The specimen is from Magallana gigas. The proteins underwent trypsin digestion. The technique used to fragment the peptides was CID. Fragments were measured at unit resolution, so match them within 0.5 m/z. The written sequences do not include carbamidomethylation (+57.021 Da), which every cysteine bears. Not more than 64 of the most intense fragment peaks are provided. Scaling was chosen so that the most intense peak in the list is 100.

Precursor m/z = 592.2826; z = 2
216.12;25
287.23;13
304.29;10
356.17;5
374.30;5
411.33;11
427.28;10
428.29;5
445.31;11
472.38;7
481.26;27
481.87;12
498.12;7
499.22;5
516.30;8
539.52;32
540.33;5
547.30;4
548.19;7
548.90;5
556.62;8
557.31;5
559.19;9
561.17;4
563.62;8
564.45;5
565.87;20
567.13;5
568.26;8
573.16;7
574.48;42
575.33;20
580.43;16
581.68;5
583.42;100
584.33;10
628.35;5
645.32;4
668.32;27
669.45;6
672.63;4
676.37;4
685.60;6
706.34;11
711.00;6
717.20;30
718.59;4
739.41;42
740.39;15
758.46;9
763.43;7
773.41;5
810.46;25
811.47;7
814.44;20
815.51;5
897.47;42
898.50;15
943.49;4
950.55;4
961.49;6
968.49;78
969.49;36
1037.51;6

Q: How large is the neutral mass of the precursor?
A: From (m/z − 1.00728) × 2 we get 1182.551 Da.

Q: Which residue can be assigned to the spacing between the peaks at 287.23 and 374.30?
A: Between the peaks lies a gap of 87.07, matching serine (S), for which the residue mass is 87.03.

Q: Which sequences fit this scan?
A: SQASAAEQYTK [0.99]

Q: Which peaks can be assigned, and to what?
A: 216.12 b2, 287.23 b3, 356.17 b4-H2O, 374.30 b4, 411.33 y3, 427.28 b5-H2O, 445.31 b5, 516.30 b6, 539.52 y4, 540.33 y4+i, 548.90 y10^2, 583.42 parent-H2O^2, 628.35 b7-NH3, 645.32 b7, 668.32 y5, 669.45 y5+i, 739.41 y6, 740.39 y6+i, 773.41 b8, 810.46 y7, 811.47 y7+i, 897.47 y8, 898.50 y8+i, 950.55 y9-H2O, 968.49 y9, 969.49 y9+i, 1037.51 b10

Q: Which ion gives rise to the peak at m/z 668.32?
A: m/z 668.32 is labelled y5, which refers to the last 5 residues (EQYTK), charge 1+.

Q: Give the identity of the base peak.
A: The identity of the m/z 583.42 peak is parent-H2O^2: the whole peptide after loss of water.

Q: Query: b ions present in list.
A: b2, b3, b4, b5, b6, b7, b8 and b10.

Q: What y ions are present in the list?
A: y3, y4, y5, y6, y7, y8, y9 and y10.